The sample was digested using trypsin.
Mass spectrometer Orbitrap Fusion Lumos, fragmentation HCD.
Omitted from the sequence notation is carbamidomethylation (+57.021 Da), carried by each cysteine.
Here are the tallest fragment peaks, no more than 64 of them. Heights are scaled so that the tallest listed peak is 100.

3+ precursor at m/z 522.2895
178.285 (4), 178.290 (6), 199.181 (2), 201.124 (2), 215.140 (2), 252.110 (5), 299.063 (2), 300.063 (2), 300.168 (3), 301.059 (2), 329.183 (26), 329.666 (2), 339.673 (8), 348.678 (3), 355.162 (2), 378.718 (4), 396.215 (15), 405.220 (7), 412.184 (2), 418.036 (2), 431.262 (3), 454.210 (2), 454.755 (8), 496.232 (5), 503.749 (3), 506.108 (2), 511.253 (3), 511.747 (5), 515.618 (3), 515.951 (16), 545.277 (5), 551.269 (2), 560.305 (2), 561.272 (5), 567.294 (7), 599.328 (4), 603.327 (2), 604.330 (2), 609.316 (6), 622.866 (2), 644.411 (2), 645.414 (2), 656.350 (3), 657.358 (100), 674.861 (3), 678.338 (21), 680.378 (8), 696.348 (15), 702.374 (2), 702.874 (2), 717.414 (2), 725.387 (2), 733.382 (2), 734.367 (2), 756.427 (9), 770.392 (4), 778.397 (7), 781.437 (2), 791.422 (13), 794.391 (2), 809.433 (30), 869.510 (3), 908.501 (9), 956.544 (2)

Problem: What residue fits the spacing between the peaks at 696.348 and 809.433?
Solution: The gap is 113.085, which matches leucine or isoleucine (L/I), residue mass 113.084.

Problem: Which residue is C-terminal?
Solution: K = lysine.

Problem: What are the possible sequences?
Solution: HNPFLSLVPEQGVK - near certain

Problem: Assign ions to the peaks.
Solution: {"431.262": "y4", "560.305": "y5", "657.358": "y6", "329.183": "y6^2", "756.427": "y7", "378.718": "y7^2", "869.510": "y8", "956.544": "y9", "252.110": "b2", "496.232": "b4", "609.316": "b5", "696.348": "b6", "348.678": "b6^2", "809.433": "b7", "405.220": "b7^2", "908.501": "b8", "454.755": "b8^2", "678.338": "b6-18", "339.673": "b6-18^2", "791.422": "b7-18", "396.215": "b7-18^2", "781.437": "a7", "201.124": "int. LS", "355.162": "int. PEQ", "412.184": "int. PEQG", "511.253": "int. PEQGV"}